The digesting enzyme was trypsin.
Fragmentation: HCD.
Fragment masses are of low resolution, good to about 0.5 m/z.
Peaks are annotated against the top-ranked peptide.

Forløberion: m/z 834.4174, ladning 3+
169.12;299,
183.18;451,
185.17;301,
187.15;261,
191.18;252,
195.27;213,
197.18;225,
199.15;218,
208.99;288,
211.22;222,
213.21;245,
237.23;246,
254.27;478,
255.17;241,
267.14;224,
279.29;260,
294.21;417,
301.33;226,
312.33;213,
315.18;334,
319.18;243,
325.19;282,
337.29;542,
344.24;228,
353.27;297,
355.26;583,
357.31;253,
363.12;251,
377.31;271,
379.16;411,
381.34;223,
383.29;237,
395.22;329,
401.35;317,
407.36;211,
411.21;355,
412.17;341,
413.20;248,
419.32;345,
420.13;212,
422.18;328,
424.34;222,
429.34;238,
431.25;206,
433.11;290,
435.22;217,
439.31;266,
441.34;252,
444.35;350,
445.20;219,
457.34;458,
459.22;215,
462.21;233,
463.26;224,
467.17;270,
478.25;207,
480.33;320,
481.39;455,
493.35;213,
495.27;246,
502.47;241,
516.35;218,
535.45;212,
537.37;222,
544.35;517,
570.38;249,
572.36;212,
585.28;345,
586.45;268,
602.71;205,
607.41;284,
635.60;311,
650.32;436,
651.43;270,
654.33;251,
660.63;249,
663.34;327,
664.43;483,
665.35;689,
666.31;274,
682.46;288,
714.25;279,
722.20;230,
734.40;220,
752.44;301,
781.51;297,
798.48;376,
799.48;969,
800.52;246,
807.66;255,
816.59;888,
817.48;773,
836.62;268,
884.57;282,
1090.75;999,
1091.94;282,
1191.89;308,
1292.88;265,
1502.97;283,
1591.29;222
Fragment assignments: 1090.75 [y9]; 799.48 [b7]; 254.27 [b2-H2O]; 457.34 [b4]; 650.32 [y5]; 1191.89 [y10]; 781.51 [b7-H2O]; 682.46 [b6-H2O]; 1502.97 [y13]; 884.57 [a8]; 1091.94 [y9 13C]; 439.31 [b4-H2O]; 1292.88 [y11]; 800.52 [b7 13C]; 429.34 [a4]; 301.33 [a3]; 572.36 [b5]; 535.45 [y4]; 407.36 [y3]
Sequence: [+42.0106]-TQGQDQVLSPLTTPDEVDQFLK [99%]
Monoisotopic mass: 2500.2333 Da | Precursor mass error: -1.2 ppm | Matched intensity: 22% | Cleavages seen: 10 of 21 | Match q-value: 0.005 | Protein: Colicin D immunity protein domain-containing protein (DR_1832, Q9RTD3) | Protein positions: 2-23 | Precursor neutral mass: 2500.230 Da | Order not fixed by the main ion series: T1-Q4, Q6-V7, L8-S9, P10-L11, P14-V17, F20-K22